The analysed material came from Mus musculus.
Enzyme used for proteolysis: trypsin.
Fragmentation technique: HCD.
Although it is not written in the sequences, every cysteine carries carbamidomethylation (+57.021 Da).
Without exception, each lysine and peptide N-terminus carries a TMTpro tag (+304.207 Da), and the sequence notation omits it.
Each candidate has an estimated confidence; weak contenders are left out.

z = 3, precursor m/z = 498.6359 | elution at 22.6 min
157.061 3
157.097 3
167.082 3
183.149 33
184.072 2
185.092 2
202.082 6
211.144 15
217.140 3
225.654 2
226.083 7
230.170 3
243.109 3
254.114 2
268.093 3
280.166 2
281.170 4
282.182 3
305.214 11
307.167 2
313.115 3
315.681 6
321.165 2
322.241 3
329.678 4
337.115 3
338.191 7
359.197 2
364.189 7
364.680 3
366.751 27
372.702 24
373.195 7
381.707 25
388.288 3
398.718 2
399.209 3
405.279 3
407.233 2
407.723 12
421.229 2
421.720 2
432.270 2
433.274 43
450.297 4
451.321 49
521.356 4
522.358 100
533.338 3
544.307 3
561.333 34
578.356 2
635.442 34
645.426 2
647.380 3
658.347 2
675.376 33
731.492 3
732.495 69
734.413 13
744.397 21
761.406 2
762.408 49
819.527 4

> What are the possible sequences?
#1 QQNSPLAK (99%)

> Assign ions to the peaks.
y2 (522.358), y4 (732.495), b4 (762.408), y1 (451.321), b1 (433.274), b2 (561.333), y3 (635.442), int(PL-CO) (183.149), b3 (675.376), y4^2 (366.751), b4-H2O (744.397), int(PL) (211.144), a4 (734.413), whole tag (305.214), int(NS) (202.082), y5 (819.527), int(PLA) (282.182), a2 (533.338), a3 (647.380), a1 (405.279), int(SP-CO) (157.097), b2-NH3 (544.307), int(SP-H2O) (167.082), int(QN) (243.109), b3-NH3 (658.347), int(SP) (185.092), int(NS-H2O) (184.072)

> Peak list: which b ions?
b1, b2, b3 and b4.

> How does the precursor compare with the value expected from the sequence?
The calculated m/z is 498.6359, so the error is 0.0 ppm.

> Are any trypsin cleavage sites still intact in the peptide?
None present.

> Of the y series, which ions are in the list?
y1, y2, y3, y4 and y5.